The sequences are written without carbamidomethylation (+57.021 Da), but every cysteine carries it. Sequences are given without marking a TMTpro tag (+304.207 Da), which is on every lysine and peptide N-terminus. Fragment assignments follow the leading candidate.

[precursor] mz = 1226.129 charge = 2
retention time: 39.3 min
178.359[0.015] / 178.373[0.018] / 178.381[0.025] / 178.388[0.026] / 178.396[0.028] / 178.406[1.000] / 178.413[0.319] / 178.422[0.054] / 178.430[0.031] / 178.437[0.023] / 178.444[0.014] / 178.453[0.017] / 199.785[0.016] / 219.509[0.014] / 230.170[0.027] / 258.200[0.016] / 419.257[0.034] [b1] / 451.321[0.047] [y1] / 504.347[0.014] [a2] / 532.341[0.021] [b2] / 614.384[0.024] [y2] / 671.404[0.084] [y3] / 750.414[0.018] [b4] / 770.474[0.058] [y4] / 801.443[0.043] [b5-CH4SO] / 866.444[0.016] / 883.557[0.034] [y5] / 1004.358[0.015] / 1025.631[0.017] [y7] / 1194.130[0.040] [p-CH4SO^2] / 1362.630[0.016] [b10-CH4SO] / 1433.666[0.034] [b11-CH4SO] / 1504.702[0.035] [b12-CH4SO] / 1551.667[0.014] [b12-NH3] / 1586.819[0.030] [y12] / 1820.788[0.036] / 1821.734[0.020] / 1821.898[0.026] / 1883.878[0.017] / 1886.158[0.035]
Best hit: NLM[Oxidation]ADGTCQDAAIVGYK
How sure: very high, 99%
Modified residues: oxidation on M3
Theoretical neutral mass: 2450.2431 Da
Explained intensity: 24%
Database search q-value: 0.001
Organism: Homo sapiens
Peptide ends: one end was not made by the enzyme

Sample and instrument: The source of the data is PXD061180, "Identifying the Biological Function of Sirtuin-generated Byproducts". Species sampled: Homo sapiens. Sample details: strain: HCT116; material: cell lysate; extract: soluble fraction after 48-58 °C heat gradient; multiplexed treatments: water control, O-acetyl-ADP-ribose, ADP-ribose, nicotinamide, NAD, AMP (1 mM each). The protease used was trypsin. Run on Orbitrap Fusion Lumos, fragmented with HCD.